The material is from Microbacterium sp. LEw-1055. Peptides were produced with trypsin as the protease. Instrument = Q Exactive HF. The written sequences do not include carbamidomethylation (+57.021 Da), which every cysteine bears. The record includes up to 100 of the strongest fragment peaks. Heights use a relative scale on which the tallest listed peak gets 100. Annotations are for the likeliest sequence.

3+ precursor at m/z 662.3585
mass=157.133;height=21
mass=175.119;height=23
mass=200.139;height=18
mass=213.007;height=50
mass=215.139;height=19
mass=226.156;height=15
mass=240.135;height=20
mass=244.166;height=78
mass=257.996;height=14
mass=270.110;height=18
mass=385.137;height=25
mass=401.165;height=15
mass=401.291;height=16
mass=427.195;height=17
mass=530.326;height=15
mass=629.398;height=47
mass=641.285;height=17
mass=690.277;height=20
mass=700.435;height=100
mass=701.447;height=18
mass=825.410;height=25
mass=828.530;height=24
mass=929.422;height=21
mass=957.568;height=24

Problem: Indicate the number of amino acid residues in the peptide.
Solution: The peptide has 18 residues.

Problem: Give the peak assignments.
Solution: 175.119 -> y1+ +R, 401.291 -> y3+ +IL, 530.326 -> y4+ +E, 629.398 -> y5+ +V, 700.435 -> y6+ +A, 828.530 -> y7+ +K, 957.568 -> y8+ +E, 200.139 -> b2+ +KA, 929.422 -> b9+, 401.165 -> int. GDVE

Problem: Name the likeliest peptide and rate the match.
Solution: KALEEADGDVEKAVEILR - very strong

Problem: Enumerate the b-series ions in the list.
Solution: b2 and b9.